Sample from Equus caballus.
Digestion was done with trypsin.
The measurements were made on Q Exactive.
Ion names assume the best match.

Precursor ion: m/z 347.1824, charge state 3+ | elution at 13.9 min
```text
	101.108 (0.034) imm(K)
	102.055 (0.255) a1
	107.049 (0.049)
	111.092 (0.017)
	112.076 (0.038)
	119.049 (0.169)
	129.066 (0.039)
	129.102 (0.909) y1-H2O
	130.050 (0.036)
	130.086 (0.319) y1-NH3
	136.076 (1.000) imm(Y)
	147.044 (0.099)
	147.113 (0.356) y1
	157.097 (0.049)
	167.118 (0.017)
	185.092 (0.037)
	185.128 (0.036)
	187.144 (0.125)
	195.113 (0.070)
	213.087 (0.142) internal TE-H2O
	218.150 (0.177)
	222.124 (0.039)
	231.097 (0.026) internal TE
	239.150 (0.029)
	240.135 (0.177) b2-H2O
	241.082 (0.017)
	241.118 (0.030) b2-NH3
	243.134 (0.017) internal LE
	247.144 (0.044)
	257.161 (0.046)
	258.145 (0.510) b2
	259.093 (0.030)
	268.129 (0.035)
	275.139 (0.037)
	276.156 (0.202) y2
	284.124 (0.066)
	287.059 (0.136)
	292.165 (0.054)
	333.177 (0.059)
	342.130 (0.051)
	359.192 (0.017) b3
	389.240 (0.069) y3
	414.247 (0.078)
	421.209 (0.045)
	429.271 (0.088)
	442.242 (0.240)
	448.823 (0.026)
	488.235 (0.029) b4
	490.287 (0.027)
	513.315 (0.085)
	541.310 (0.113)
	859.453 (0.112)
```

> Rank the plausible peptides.
EKTEYLEK 0.95

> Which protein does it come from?
Structural maintenance of chromosomes protein 5 (SMC5, A0A3Q2HEC1), residues 232 to 239.

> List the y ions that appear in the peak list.
y1, y2 and y3.